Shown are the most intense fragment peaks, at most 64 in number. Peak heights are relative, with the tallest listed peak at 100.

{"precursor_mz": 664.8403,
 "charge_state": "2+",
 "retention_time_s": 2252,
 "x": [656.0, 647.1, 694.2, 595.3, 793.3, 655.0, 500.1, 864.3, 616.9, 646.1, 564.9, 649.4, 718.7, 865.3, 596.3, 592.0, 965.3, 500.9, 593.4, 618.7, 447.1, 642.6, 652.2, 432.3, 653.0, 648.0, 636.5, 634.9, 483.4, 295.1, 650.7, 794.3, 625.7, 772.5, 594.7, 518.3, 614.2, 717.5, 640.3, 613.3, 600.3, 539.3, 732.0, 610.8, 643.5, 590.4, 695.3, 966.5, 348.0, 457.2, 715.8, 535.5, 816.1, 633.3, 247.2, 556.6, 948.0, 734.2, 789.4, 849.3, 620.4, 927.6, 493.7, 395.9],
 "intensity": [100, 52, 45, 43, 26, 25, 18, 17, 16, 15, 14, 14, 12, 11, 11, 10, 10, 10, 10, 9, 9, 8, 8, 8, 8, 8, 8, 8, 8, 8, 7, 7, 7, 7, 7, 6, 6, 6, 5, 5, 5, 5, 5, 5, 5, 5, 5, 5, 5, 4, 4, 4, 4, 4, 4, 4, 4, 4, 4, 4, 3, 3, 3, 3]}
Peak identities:
295.1,y2 +NR[+6.0201]
432.3,y3 +H
595.3,y4 +Y
694.2,y5 +V
793.3,y6 +V
864.3,y7 +A
965.3,y8 +T
564.9,y9 2+ +Y
734.2,b7
447.1,b4-H2O
656.0,parent-H2O 2+
596.3,y4 isotope
695.3,y5 isotope
794.3,y6 isotope
865.3,y7 isotope
Proposed sequence: EAYTAVVYHNR[+6.0201]
Chance of being right: 0.99
Also possible: n/a
Modified residues: a heavy SILAC label on R11 | Chemical formula: C53[13C]6H87N17O18 | Theoretical neutral mass: 1327.6616 Da | Error: +3.3 ppm | Cleavages seen: 8 of 10 | From protein: Dedicator of cytokinesis protein 7 (Dock7, Q8R1A4) | Protein positions: 614-624 | Taxon: Mus musculus | Precursor neutral mass: 1327.666 Da | Order taken from the database: E1-A2, N10-R11

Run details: Organism(s): Mus musculus. Sample conditions: strain: TtT/GF; material: cultured cells; silac mix: vehicle (light) and SB431542 TGFβ receptor I inhibitor (heavy); fraction: fraction 15. Proteins were proteolysed with trypsin. The mass spectrometer was LTQ Orbitrap. Low-resolution MS/MS; allow 0.5 m/z on fragment masses.